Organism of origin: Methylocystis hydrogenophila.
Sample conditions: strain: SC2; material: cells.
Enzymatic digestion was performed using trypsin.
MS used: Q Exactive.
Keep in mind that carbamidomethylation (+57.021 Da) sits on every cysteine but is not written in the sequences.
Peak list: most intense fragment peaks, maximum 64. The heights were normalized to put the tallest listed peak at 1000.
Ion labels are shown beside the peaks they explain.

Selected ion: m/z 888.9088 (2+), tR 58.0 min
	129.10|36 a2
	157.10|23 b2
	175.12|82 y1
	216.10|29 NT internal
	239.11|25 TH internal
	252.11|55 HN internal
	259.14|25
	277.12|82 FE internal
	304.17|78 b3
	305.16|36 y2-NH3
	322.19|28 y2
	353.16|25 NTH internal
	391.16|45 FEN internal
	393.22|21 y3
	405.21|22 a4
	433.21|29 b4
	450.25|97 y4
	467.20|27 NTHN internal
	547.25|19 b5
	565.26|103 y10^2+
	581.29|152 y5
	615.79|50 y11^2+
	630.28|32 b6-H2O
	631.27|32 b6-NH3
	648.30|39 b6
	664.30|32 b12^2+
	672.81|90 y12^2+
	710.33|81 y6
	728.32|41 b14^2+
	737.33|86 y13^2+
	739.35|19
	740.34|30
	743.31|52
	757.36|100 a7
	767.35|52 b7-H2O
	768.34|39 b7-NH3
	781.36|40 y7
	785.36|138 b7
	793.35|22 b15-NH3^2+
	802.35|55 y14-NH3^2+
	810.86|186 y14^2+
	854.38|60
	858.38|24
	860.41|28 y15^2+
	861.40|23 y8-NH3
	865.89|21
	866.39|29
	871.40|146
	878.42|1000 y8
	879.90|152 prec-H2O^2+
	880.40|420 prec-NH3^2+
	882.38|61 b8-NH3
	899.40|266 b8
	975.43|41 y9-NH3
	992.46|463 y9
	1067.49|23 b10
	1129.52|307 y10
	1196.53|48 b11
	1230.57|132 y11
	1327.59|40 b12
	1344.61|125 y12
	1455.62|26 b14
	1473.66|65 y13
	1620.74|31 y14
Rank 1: GVFENTHNPAEMGAFR
Estimated confidence: 0.99
Modified residues: none | Formula: C77H113N23O24S | Share of listed intensity explained: 93% | Backbone bonds with an ion: 15 of 15 | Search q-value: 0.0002 | Measured neutral mass: 1775.803 Da | Residues the ladder does not order: none